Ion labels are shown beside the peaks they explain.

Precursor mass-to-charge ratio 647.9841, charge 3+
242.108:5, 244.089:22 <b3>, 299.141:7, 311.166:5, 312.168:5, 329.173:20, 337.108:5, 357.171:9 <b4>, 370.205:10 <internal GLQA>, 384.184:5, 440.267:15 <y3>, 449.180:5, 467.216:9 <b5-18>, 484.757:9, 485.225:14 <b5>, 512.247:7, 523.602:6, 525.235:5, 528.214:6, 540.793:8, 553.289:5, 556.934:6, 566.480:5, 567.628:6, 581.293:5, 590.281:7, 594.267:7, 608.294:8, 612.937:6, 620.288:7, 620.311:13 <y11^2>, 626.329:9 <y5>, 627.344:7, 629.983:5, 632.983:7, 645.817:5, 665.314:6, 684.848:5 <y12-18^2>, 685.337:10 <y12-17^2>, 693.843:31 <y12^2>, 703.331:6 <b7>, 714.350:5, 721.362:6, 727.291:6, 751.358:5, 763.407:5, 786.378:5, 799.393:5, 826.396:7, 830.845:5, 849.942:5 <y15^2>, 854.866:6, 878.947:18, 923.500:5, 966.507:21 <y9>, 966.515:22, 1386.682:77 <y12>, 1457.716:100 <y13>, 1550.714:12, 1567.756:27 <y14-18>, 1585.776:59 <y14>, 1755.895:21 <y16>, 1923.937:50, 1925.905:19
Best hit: GEGLQAFC[Carbamidomethyl]IPGSVADHRK (99%)
Molecular formula: C83H132N26O26S | Precursor mass error: -11.4 ppm | Matched intensity: 56% | Bonds covered: 9 of 17 | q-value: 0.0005 | Precursor neutral mass: 1940.930 Da | Cleavage: one end was not made by the enzyme | Order not shown by the fragments: G1-E2, C8-I9, P10-V13, A14-D15, H16-K18

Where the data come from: The protease here was trypsin.